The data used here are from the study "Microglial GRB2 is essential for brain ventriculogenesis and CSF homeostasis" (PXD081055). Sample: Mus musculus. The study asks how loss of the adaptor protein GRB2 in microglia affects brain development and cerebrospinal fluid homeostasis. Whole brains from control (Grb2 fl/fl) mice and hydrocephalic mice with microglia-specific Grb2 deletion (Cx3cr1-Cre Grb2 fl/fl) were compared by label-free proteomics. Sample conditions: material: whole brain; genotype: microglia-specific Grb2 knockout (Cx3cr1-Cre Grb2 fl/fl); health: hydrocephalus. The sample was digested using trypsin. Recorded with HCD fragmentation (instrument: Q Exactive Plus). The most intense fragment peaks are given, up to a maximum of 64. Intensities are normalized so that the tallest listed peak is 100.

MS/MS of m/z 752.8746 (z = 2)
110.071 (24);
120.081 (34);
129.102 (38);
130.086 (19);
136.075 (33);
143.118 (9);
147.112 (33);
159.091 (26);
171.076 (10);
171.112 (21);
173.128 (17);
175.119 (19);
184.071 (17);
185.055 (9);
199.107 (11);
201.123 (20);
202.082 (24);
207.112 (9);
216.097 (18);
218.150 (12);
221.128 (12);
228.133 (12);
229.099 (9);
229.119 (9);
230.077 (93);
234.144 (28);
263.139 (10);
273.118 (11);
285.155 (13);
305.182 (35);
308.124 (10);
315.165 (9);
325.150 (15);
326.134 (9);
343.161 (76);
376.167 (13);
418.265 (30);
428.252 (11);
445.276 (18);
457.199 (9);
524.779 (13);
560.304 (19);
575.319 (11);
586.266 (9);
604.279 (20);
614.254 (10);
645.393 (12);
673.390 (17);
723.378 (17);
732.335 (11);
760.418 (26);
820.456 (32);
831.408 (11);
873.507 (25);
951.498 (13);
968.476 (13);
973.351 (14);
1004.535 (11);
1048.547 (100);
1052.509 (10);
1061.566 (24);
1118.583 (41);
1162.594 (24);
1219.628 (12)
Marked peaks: y1 +K at 147.112, y2 +A at 218.150, y4 +QV at 445.276, y5 +D at 560.304, y6 +L at 673.390, y7 +F at 820.456, y8 +M at 951.498, y9 +P at 1048.547, y9²⁺ at 524.779, y10 +N at 1162.594, b2 +ND at 230.077, b3 +L at 343.161, b4 +N at 457.199, y1-H2O at 129.102, y1-NH3 at 130.086, y2-NH3 at 201.123, y4-NH3 at 428.252, b3-H2O at 325.150, b3-NH3 at 326.134, a2 at 202.082, a3 at 315.165, int(LN) at 228.133, int(PM) at 229.099, int(DL) at 229.119, int(PMF) at 376.167, int(PMFLD) at 604.279, int(PMFLDQ) at 732.335, imm. F at 120.081
Likeliest peptide: NDLNPMFLDQVAK
ID confidence: 0.99
PTMs: none
Share of listed intensity explained: 53%
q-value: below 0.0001
Protein match: Phospholipase A-2-activating protein (Plaa, P27612)
Protein positions: 437-449
Observed mass: 1503.735 Da
Residues the ladder does not order: N1-D2, Q10-V11
Apparently also in the isolation window: IGNTGGMLDNILASK/2 at m/z 752.40, with b2 at 171.112, y2 at 234.144, b3 at 285.155, y3 at 305.182, y4 at 418.265, y6 at 645.393, y7 at 760.418, y8 at 873.507, y10 at 1061.566, y11 at 1118.583, y12 at 1219.628